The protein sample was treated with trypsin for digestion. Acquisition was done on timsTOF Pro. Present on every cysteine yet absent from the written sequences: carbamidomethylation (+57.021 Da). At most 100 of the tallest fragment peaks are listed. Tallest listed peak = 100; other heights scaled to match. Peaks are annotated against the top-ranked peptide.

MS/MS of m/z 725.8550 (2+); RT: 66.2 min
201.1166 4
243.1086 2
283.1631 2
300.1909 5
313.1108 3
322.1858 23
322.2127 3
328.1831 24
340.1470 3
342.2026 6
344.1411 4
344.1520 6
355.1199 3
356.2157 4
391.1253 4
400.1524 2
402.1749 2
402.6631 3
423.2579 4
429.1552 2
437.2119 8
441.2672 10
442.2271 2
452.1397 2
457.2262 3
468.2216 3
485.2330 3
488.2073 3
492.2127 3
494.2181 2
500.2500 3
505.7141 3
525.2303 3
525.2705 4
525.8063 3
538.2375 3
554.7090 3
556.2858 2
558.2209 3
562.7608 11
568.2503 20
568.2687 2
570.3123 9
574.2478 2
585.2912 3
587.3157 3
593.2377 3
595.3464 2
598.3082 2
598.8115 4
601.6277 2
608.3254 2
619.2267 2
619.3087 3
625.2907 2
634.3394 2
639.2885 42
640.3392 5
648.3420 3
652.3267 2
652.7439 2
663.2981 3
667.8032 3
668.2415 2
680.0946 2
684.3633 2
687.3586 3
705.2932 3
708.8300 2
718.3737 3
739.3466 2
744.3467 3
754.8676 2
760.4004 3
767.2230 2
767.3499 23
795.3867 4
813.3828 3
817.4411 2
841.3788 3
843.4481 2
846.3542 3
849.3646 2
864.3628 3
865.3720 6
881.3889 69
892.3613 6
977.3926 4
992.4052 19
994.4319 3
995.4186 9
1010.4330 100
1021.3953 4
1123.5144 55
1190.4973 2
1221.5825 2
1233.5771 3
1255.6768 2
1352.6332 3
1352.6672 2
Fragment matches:
322.1858 y2 +FR
437.2119 y3 +D
568.2503 y4 +M
639.2885 y5 +A
767.3499 y6 +Q
881.3889 y7 +N
1010.4330 y8 +E
505.7141 y8^2
1123.5144 y9 +L
328.1831 b3 +VDI
441.2672 b4 +L
570.3123 b5 +E
684.3633 b6 +N
864.3628 y7-NH3
992.4052 y8-H2O
667.8032 y11-NH3^2
423.2579 b4-H2O
795.3867 b7-NH3
300.1909 a3
243.1086 NQ internal
342.2026 DIL internal
356.2157 ILE internal
485.2330 LENQ internal
Proposed peptide: VDILENQAMDFR
Assignment confidence: 50%
Other candidates: VDLLENQAMDFR, 50%
Observed mass: 1449.695 Da